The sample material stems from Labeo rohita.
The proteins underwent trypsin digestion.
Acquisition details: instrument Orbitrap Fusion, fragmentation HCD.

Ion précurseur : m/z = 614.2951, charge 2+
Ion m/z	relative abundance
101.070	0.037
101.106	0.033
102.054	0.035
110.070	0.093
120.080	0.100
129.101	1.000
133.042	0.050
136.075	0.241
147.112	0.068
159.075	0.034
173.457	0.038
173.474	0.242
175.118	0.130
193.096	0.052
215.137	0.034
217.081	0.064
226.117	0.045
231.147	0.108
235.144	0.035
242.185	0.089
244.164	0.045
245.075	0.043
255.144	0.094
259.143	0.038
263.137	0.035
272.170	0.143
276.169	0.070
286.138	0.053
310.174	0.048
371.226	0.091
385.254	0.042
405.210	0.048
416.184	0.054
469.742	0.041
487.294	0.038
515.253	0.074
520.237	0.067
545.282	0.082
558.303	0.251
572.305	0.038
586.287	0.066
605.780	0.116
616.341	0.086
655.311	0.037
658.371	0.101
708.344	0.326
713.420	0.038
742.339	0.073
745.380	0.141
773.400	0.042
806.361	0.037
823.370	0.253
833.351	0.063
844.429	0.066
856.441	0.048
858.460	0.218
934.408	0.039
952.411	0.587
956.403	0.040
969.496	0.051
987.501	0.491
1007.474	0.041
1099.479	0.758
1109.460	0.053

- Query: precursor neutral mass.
  Applying (m/z − 1.00728) × 2 yields 1226.576 Da.

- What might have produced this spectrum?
  KFEDYC(cam)IPR
Estimated confidence: very high, 99%

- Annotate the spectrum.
  * 101.106 = a1
* 102.054 = E immonium
* 120.080 = F immonium
* 133.042 = C(cam) immonium
* 136.075 = Y immonium
* 175.118 = y1
* 217.081 = ED-CO internal
* 245.075 = ED internal
* 255.144 = y2-NH3
* 259.143 = b2-NH3
* 272.170 = y2
* 276.169 = b2
* 385.254 = y3
* 405.210 = b3
* 520.237 = b4
* 545.282 = y4
* 605.780 = p-NH3^2+
* 708.344 = y5
* 823.370 = y6
* 934.408 = y7-H2O
* 952.411 = y7
* 956.403 = b7
* 1099.479 = y8
Further peaks fit a co-eluting peptide: IKELEEALQR (2+), giving b2 242.185, b3 371.226, y4 487.294, y5 616.341, y6 745.380, y7 858.460, y8 987.501